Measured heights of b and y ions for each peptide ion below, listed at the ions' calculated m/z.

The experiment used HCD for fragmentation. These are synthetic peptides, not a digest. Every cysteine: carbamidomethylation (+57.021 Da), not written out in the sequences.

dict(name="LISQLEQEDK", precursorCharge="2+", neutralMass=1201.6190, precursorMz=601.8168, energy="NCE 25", mz_array=np.array([976.458, 227.175, 488.733, 761.368, 648.284, 314.207, 519.241, 889.426, 545.275, 442.266, 262.140, 1089.542, 391.182, 555.350, 147.113, 445.217, 684.393, 1056.521, 812.451, 941.494, 381.187, 324.645]), intensity_array=np.array([100, 53, 19, 17, 15, 7, 7, 7, 5, 5, 5, 4, 3, 3, 2, 1, 1, 1, 1, 1, 1, 1]), annotation=["y8", "b2", "y8^2", "y6", "y5", "b3", "y4", "y7", "y9^2", "b4", "y2", "y9", "y3", "b5", "y1", "y7^2", "b6", "b9", "b7", "b8", "y6^2", "y5^2"])

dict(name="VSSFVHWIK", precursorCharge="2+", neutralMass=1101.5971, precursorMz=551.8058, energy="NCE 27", mz_array=np.array([502.272, 458.756, 916.504, 1003.536, 187.108, 583.335, 682.404, 147.113, 446.276, 829.472, 657.336, 956.499, 260.197, 415.240, 843.415, 421.208, 274.140, 520.277, 341.705, 422.211, 292.171, 478.753]), intensity_array=np.array([100, 70, 60, 45, 39, 37, 27, 25, 22, 21, 14, 11, 10, 10, 9, 9, 4, 3, 2, 2, 1, 1]), annotation=["y8^2", "y7^2", "y7", "y8", "b2", "y4", "y5", "y1", "y3", "y6", "b6", "b8", "y2", "y6^2", "b7", "b4", "b3", "b5", "y5^2", "b7^2", "y4^2", "b8^2"])

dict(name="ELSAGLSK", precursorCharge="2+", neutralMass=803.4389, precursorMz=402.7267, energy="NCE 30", mz_array=np.array([562.320, 404.250, 234.145, 475.287, 147.113, 347.229, 281.663, 243.134, 675.404]), intensity_array=np.array([100, 64, 53, 37, 28, 10, 8, 7, 5]), annotation=["y6", "y4", "y2", "y5", "y1", "y3", "y6^2", "b2", "y7"])

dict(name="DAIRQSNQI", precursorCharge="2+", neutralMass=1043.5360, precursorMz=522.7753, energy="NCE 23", mz_array=np.array([457.228, 785.390, 913.449, 671.347, 745.395, 393.199, 187.071, 456.257, 584.315, 260.160, 132.102, 300.155, 858.479, 374.203, 429.743, 589.294, 461.235, 336.177, 465.262]), intensity_array=np.array([100, 55, 39, 22, 22, 20, 18, 15, 14, 13, 12, 10, 8, 5, 4, 4, 2, 1, 1]), annotation=["b8^2", "b7", "b8", "b6", "y6", "b7^2", "b2", "b4", "b5", "y2", "y1", "b3", "y7", "y3", "y7^2", "y5", "y4", "b6^2", "y8^2"])

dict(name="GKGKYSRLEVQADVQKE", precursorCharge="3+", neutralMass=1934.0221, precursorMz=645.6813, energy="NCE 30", mz_array=np.array([716.881, 830.444, 875.460, 276.155, 766.415, 148.060, 186.124, 782.902, 623.849, 659.367, 503.282, 701.370, 510.285, 371.240, 404.214, 559.819, 1118.632, 689.346]), intensity_array=np.array([100, 65, 48, 48, 44, 34, 31, 31, 18, 16, 12, 9, 8, 8, 7, 6, 6, 5]), annotation=["b13^2", "b15^2", "y15^2", "y2", "b14^2", "y1", "b2", "y13^2", "b11^2", "b12^2", "y4", "y12^2", "b9^2", "b4", "y3", "b10^2", "b10", "y6"])

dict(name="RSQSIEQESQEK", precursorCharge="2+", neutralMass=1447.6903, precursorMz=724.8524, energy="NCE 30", mz_array=np.array([958.459, 1173.549, 147.113, 1045.491, 276.155, 1302.592, 701.358, 491.246, 651.800, 829.416, 572.315]), intensity_array=np.array([100, 92, 92, 91, 73, 55, 54, 39, 34, 29, 28]), annotation=["b8", "b10", "y1", "b9", "y2", "b11", "b6", "y4", "b11^2", "b7", "b5"])